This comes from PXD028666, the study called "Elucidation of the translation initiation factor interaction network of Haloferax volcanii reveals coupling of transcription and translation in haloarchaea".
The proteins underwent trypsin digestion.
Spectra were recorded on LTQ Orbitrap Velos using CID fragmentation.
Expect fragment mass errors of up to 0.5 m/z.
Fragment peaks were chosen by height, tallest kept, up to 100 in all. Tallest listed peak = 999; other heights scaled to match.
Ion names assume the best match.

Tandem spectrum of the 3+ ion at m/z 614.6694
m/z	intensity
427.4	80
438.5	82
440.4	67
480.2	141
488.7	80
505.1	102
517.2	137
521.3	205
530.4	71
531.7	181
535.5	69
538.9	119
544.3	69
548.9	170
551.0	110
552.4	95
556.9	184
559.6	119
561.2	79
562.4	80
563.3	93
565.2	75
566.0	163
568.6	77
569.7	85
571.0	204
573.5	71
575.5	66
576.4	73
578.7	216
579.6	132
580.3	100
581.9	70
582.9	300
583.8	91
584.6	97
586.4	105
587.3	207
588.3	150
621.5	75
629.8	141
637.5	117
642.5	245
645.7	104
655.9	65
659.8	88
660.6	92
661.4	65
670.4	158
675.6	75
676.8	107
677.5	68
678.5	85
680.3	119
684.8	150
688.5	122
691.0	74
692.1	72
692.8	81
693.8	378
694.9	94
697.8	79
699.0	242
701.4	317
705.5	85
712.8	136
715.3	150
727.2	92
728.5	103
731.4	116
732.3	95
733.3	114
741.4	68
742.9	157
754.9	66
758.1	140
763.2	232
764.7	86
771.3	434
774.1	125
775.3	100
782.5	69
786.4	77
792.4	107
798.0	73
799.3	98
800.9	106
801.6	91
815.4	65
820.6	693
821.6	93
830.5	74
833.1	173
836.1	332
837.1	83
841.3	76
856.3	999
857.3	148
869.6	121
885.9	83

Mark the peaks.
y6 688.5; y13(2+) 701.4; y15(2+) +SL 800.9; b9 841.3; b11(2+) +AE 521.3; b13(2+) +LE 642.5; b15(2+) +EK 771.3; b16(2+) +V 820.6; b17(2+) +A 856.3

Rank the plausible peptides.
1. AVASLGDRAAELEEKVAL | fairly confident, 95%

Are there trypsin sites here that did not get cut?
Number missed: 2, directly after R8 and K15.

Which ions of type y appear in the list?
y6, y13 and y15.

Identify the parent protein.
DNA-directed RNA polymerase subunit Rpo3 (rpo3, A0A558G974), residues 242 to 259.